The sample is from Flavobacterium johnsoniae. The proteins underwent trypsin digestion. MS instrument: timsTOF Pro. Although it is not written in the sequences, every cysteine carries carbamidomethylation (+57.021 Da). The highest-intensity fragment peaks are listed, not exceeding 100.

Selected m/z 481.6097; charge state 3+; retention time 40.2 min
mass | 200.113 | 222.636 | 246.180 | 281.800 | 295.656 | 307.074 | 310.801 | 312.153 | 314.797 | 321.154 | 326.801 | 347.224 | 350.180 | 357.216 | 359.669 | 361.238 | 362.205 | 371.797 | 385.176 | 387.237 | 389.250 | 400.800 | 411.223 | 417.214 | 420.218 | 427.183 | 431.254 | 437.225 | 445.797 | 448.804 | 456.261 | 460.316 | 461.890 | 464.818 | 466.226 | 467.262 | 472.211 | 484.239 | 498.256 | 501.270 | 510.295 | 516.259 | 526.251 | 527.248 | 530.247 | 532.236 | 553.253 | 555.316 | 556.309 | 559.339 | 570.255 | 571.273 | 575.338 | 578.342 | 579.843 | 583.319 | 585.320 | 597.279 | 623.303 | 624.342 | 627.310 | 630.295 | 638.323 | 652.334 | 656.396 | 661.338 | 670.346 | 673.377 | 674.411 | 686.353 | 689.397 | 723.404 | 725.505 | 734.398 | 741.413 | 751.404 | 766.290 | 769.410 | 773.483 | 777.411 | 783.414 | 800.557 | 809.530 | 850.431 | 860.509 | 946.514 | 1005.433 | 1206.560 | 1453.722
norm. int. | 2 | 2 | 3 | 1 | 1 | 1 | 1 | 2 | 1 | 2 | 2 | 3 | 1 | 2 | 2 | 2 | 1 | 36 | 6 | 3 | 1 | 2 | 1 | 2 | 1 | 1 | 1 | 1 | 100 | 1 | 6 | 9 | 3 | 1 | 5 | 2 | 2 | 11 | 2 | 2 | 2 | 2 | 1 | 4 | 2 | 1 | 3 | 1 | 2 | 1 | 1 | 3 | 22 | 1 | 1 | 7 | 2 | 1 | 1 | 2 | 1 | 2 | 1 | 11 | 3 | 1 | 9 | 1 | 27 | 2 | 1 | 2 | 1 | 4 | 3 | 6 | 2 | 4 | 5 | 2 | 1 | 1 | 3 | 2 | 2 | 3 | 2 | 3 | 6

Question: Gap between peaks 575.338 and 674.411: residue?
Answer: The residue mass of valine (V) is 99.068, which matches the gap of 99.073.

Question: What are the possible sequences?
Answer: VPTADVSVVDLTVK (near certain, 99%)

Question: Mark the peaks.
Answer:
- 246.180: y2
- 347.224: y3
- 387.237: y7^2
- 460.316: y4
- 466.226: b5-H2O
- 484.239: b5
- 555.316: a6
- 571.273: internal-PTADVS
- 575.338: y5
- 583.319: b6
- 652.334: b7-H2O
- 656.396: y6-H2O
- 670.346: b7
- 674.411: y6
- 741.413: a8
- 751.404: b8-H2O
- 769.410: b8
- 773.483: y7
- 860.509: y8

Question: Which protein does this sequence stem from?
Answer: Glyceraldehyde-3-phosphate dehydrogenase (BKM63_22140, A0A1J7BLK5), residues 234 to 247; the same sequence is also encoded elsewhere (other genes: 1).

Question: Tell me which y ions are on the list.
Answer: y2, y3, y4, y5, y6, y7 and y8.